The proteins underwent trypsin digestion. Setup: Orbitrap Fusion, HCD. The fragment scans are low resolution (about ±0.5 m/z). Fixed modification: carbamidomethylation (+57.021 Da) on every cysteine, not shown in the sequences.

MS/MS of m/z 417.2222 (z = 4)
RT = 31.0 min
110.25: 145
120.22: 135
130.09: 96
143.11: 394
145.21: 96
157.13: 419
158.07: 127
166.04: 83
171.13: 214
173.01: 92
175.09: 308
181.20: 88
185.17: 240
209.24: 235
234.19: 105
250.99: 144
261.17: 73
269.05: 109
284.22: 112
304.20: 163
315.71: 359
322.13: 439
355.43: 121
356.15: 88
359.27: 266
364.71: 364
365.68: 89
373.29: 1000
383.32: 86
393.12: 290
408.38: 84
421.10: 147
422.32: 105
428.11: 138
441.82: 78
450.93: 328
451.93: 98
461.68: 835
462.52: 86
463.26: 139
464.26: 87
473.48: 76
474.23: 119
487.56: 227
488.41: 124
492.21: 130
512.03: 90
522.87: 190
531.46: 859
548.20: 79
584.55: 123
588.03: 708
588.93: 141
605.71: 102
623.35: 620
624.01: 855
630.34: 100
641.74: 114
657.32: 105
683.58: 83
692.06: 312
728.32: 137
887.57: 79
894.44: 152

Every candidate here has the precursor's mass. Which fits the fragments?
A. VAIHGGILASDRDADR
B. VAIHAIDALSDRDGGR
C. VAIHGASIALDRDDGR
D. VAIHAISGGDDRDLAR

It is D, VAIHAISGGDDRDLAR. Number of matched b and y ions: 10 for A, 15 for B, 10 for C and 18 for D.

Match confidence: very high, 99%
Assigned peaks:
mz,ion
110.25,imm(H)
143.11,a2
157.13,y1-H2O
171.13,b2
175.09,y1
284.22,b3
315.71,y5 2+
359.27,y3
373.29,y6 2+
421.10,b4
461.68,b10 2+ or y13 3+
474.23,y4
487.56,y9 2+
492.21,b5
531.46,y10 2+
588.03,y11 2+
623.35,y12 2+
630.34,y5
692.06,y13 2+
728.32,y6-NH3